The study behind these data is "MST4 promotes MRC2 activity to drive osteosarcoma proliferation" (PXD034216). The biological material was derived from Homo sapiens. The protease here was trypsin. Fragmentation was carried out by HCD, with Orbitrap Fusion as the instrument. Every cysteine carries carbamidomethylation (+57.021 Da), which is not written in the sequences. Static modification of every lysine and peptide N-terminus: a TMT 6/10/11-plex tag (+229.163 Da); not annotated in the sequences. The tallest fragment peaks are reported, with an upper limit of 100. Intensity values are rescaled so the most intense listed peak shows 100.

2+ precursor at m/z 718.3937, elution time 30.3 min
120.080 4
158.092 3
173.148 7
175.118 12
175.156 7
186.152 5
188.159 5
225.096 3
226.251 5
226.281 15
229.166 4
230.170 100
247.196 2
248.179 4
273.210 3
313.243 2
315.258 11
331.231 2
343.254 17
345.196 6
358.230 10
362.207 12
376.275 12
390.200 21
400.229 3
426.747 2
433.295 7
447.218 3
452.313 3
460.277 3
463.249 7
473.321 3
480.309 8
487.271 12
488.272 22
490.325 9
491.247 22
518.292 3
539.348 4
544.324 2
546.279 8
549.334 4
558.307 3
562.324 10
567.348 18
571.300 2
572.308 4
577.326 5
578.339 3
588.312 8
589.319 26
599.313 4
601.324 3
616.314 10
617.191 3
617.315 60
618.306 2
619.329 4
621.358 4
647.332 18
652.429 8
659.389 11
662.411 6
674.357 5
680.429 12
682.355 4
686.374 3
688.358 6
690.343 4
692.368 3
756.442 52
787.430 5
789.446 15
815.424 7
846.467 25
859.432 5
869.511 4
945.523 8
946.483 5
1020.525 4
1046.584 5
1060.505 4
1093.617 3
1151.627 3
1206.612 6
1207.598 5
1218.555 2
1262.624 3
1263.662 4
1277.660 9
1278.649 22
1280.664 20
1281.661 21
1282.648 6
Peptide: CTVGPAMNK (99%)
Modifications: only the fixed ones
Molecular formula: C55[13C]8H108N14[15N]2O17S2
Monoisotopic mass: 1434.7729 Da
Share of listed intensity explained: 31%
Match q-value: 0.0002
Protein match: Hepatocyte growth factor receptor (MET, P08581)
Location: 624-632
Observed mass: 1434.773 Da
Fragment annotation: 230.17 -> cleaved tag | 362.21 -> a(1) | 376.28 -> y(1) | 390.20 -> b(1) | 463.25 -> a(2) | 491.25 -> b(2) | 562.32 -> a(3) | 572.31 -> b(3)-H2O | 621.36 -> y(3) | 647.33 -> b(4) | 787.43 -> a(6) | 789.45 -> y(5) | 815.42 -> b(6) | 846.47 -> y(6) | 1046.58 -> y(8) | 1060.51 -> b(8)